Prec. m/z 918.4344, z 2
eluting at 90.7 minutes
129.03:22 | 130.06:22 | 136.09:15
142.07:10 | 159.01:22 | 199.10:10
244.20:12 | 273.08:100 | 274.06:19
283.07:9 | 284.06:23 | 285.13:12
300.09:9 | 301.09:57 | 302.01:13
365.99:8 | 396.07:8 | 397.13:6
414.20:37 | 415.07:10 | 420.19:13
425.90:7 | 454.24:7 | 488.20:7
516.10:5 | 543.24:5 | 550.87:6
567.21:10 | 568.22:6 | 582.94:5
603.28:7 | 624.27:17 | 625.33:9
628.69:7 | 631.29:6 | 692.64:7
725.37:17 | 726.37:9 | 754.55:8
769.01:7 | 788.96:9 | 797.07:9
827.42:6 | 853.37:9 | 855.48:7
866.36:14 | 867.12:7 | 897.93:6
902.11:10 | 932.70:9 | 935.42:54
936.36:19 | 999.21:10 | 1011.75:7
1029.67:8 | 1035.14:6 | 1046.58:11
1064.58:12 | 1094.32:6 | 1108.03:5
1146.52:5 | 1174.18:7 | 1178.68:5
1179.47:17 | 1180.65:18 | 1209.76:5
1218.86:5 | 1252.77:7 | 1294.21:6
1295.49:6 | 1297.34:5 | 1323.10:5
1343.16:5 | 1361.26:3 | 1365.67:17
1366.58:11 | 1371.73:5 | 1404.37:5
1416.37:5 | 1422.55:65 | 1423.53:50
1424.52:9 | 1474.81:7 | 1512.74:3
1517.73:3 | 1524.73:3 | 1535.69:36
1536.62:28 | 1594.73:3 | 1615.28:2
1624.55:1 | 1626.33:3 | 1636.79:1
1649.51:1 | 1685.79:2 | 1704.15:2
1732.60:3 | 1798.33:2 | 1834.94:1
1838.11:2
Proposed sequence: NWLGGEDEPLTGFSWK
ID confidence: almost certain, 99%
Modified residues: none
Formula: C85H118N20O26
Intensity explained: 59%
Bonds covered: 10 of 15
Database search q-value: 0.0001
Protein: Atlastin-3 isoform X1 (atl3.L, A0A8J0V0N4)
Position in protein: 79-94
Measured neutral mass: 1834.854 Da
Annotation: 420.19 = y3; 567.21 = y4; 624.27 = y5; 725.37 = y6; 935.42 = y8; 1064.58 = y9; 1179.47 = y10; 1365.67 = y12; 1422.55 = y13; 1535.69 = y14; 301.09 = b2; 414.20 = b3; 129.03 = y1-H2O; 1046.58 = y9-H2O; 1517.73 = y14-H2O; 283.07 = b2-H2O; 284.06 = b2-NH3; 396.07 = b3-H2O; 454.24 = b4-NH3; 273.08 = a2; 159.01 = W immonium; 415.07 = b3 13C; 625.33 = y5 13C; 726.37 = y6 13C; 936.36 = y8 13C; 1366.58 = y12 13C; 1423.53 = y13 13C; 1536.62 = y14 13C

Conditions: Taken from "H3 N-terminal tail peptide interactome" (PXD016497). The material is from Xenopus laevis. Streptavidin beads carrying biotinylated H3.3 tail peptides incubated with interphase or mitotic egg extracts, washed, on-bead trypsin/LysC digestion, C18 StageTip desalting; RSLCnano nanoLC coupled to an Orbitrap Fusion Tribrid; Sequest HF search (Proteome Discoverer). Protease: trypsin. MS2 fragmentation method: HCD. Fragment tolerance: 0.5 m/z.